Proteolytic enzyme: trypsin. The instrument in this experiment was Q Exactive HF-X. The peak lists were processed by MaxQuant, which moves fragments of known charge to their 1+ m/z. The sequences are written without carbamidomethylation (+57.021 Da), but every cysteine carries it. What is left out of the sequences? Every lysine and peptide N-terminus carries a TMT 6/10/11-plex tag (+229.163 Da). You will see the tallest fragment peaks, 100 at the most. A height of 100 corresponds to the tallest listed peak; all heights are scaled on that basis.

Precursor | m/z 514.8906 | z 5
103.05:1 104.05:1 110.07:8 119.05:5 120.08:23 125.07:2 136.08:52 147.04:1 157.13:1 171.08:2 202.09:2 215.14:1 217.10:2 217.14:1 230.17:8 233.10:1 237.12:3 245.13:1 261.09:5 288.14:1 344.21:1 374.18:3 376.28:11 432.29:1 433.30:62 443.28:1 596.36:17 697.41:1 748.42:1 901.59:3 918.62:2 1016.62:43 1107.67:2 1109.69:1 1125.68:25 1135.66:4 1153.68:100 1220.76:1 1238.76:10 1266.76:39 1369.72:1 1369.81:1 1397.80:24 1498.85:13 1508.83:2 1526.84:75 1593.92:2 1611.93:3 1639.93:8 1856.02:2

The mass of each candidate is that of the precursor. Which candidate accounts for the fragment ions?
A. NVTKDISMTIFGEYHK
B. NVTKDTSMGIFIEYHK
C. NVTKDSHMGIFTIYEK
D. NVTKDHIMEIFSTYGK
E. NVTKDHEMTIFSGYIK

D fits best.

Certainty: confident
Annotation: 104.05: immonium M; 110.07: immonium H; 120.08: immonium F; 136.08: immonium Y; 217.14: internal-IM-CO; 230.17: intact tag; 233.10: internal-ME-CO; 245.13: internal-IM; 261.09: internal-ME; 344.21: b1; 374.18: internal-IME; 376.28: y1; 433.30: y2; 443.28: b2; 596.36: y3; 697.41: y4; 901.59: b4; 1016.62: b5; 1125.68: a6; 1135.66: b6-H2O; 1153.68: b6; 1238.76: a7; 1266.76: b7; 1369.81: a8; 1397.80: b8; 1498.85: a9; 1508.83: b9-H2O; 1526.84: b9; 1611.93: a10; 1639.93: b10; 1856.02: b12-H2O